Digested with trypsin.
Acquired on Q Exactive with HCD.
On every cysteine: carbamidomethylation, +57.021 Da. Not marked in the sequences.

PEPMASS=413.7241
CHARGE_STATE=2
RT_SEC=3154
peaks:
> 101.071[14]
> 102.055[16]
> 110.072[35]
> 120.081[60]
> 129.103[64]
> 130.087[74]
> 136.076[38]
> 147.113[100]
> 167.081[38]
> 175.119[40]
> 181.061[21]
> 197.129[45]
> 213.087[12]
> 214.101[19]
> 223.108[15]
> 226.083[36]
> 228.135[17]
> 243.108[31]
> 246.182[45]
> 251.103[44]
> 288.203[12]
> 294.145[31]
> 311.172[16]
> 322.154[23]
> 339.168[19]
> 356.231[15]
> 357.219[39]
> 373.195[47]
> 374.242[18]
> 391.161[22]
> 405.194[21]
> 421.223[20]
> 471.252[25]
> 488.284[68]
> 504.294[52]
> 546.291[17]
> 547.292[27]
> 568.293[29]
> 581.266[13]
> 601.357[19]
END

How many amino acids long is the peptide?
7 amino acid residues.

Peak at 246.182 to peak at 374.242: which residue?
The interval measures 128.060 and matches glutamine (Q), residue mass 128.059.

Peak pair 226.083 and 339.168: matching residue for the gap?
It works out to 113.085, which fits leucine or isoleucine (L/I) (residue mass 113.084).

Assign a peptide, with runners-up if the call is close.
(pyro)-QNLNQVK (confidence 0.99)

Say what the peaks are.
101.071 immonium Q | 129.103 y1-H2O | 130.087 y1-NH3 | 147.113 y1 | 226.083 b2 | 246.182 y2 | 311.172 a3 | 339.168 b3 | 356.231 y3-H2O | 357.219 y3-NH3 | 374.242 y3 | 471.252 y4-NH3 | 488.284 y4 | 581.266 b5